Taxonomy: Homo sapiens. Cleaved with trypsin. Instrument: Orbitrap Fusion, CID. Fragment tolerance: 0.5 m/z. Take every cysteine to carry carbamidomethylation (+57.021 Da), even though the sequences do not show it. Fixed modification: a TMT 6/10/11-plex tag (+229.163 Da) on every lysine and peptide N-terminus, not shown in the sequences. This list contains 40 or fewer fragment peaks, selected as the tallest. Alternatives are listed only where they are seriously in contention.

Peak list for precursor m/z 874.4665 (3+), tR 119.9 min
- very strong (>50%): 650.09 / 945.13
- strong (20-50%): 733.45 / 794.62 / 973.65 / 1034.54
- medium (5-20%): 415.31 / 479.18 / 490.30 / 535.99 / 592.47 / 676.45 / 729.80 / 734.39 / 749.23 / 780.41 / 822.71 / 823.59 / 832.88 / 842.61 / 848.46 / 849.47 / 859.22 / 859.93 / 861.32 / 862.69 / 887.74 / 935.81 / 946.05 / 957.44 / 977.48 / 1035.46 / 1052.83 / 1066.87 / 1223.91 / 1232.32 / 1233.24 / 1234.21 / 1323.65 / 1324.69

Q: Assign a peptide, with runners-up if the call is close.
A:
  LKEQLLDCEGEDGWNK - 0.99

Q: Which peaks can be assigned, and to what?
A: b3^2 = 415.31 | y2 = 490.30 | b5^2 = 535.99 | b6^2 = 592.47 | b7^2 = 650.09 | y3 = 676.45 | b8^2 = 729.80 | y4 = 733.45 | y4 isotope = 734.39 | b9^2 = 794.62 | y12^2 = 832.88 | y5 = 848.46 | y5 isotope = 849.47 | b11^2 = 887.74 | b12^2 = 945.13 | b13^2 = 973.65 | y6 = 977.48 | y7 = 1034.54 | y7 isotope = 1035.46 | b14^2 = 1066.87 | y9 = 1323.65 | y9 isotope = 1324.69

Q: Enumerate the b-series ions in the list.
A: b3, b5, b6, b7, b8, b9, b11, b12, b13 and b14.

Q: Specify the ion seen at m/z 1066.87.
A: m/z 1066.87 is assigned as b14^2, that is, the first 14 residues (LKEQLLDCEGEDGW), charge 2+.